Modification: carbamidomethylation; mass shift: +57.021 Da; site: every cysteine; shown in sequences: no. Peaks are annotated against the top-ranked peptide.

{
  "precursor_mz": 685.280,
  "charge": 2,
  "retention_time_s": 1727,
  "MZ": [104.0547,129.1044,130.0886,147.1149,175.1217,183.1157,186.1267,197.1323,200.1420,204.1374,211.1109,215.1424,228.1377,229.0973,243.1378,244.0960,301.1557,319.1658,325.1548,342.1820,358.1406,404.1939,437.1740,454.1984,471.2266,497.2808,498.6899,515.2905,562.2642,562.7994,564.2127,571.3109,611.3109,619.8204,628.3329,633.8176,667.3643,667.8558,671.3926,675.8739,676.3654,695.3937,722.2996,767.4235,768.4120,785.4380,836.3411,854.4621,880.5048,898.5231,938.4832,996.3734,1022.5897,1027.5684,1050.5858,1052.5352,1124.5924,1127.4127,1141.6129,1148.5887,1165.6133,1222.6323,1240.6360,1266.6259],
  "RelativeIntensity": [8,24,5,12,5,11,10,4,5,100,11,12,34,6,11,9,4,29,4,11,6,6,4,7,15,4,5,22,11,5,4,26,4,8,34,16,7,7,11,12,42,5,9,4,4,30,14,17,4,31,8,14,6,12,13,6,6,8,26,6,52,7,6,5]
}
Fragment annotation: 104.0547 -> immonium M, 175.1217 -> y1, 215.1424 -> a2, 243.1378 -> b2, 404.1939 -> y4, 498.6899 -> y9^2, 562.2642 -> y6, 564.2127 -> y10^2, 722.2996 -> y7, 836.3411 -> y8, 996.3734 -> y9, 1127.4127 -> y10
Peptide: ELMCNCGTGGDR
Reliability: highly likely
Mods: only the fixed ones; Molecular formula: C50H84N18O21S3; Calculated mass: 1368.5221 Da; Intensity explained: 12%; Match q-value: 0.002; Organism: Brochothrix thermosphacta; Measured neutral mass: 1368.545 Da; Residues whose order the peaks leave open: E1-L2, G7-T8, G9-D11
Probably co-isolated: LNNELNRPVDGK, 2+, precursor 684.88. Ions: 147.1149 -> y1, 204.1374 -> y2, 228.1377 -> b2, 319.1658 -> y3, 342.1820 -> b3, 471.2266 -> b4, 515.2905 -> y5, 671.3926 -> y6, 785.4380 -> y7, 854.4621 -> b7, 898.5231 -> y8, 1027.5684 -> y9, 1050.5858 -> b9, 1141.6129 -> y10, 1165.6133 -> b10, 1222.6323 -> b11

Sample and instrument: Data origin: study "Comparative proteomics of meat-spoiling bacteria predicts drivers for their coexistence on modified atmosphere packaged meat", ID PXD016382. Recorded for this sample: material: bacterial cells; medium: meat simulation medium; time: exponential growth phase. Enzyme: trypsin. Instrument and fragmentation method: Q Exactive HF-X, HCD.